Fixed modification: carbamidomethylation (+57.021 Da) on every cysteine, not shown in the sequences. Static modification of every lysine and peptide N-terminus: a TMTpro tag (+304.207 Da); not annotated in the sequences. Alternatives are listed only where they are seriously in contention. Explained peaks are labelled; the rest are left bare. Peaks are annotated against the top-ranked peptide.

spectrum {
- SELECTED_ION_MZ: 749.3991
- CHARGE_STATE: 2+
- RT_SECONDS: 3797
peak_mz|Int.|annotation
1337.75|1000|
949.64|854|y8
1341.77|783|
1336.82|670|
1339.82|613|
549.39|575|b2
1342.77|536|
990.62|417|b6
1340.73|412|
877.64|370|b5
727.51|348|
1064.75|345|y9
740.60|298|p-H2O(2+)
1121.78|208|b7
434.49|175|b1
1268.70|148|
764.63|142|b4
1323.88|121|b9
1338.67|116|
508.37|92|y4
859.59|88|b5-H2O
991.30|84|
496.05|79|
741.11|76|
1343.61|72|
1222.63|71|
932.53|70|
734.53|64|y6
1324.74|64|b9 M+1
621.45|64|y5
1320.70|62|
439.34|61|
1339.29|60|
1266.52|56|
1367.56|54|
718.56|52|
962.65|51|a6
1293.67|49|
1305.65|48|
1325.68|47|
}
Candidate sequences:
1. EDNTLIMTTR - high, 99%
PTMs: only the fixed ones; Calculated mass: 1496.7829 Da; Precursor error: +0.5 ppm; Share of listed intensity explained: 41%; Observed mass: 1496.784 Da

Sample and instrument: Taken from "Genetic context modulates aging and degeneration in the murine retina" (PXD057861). In terms of species, the sample is from Mus musculus. The enzyme used for digestion was trypsin. The spectra come from Orbitrap Eclipse, and fragmentation was by CID. Fragment m/z values are accurate only to about 0.5.